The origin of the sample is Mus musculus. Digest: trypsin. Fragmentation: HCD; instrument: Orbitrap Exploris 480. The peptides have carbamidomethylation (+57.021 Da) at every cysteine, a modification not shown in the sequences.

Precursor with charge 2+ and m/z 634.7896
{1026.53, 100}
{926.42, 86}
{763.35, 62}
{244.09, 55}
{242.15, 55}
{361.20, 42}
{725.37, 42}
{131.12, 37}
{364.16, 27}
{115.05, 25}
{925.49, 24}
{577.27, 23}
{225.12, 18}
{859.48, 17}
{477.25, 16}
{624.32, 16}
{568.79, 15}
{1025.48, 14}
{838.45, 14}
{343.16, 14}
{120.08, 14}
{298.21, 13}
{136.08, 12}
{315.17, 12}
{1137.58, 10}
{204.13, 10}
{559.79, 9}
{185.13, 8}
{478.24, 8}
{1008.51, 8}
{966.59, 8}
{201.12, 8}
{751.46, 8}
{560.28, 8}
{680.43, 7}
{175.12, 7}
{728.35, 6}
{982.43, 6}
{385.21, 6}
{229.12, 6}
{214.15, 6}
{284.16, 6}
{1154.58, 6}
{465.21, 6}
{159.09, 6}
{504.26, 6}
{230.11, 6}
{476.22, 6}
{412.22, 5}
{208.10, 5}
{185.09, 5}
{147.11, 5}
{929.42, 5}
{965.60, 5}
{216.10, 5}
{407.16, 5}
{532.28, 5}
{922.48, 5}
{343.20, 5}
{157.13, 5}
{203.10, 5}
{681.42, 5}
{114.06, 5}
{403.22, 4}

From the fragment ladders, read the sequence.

The precursor ion (m/z 634.7896, charge 2+) has a neutral mass of 1267.565 Da.

With water plus a proton (19.018) as the starting point, the y ladder from the C-terminus reads:
y1 175.12: +156.10 = R
y2 361.20: +186.08 = W
y3 476.22: +115.02 = D
y4 577.27: +101.05 = T
y5 763.35: +186.08 = W
y6 926.42: +163.07 = Y
y7 1025.48: +99.06 = V
Step from the final y ion to the whole peptide (MH+): 243.09 = a gap, perhaps D + Q, or E + N, or G + W

With a proton (1.007) as the starting point, the b ladder from the N-terminus reads:
b ion 115.05: +114.04 = possibly N, or G + G
b ion 244.09: +129.04 = E

What the steps support is [114.04]EVYWTDWR; they leave the rest open.

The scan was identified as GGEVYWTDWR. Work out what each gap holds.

- GG: calculated 114.043, observed 114.04
Whole peptide: calculated 1267.562 Da, measured 1267.565.

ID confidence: very high
Assigned peaks: 175.12: y1 | 361.20: y2 | 476.22: y3 | 577.27: y4 | 763.35: y5 | 926.42: y6 | 1025.48: y7 | 115.05: b2 | 244.09: b3 | 216.10: a3 | 136.08: immonium Y | 159.09: immonium W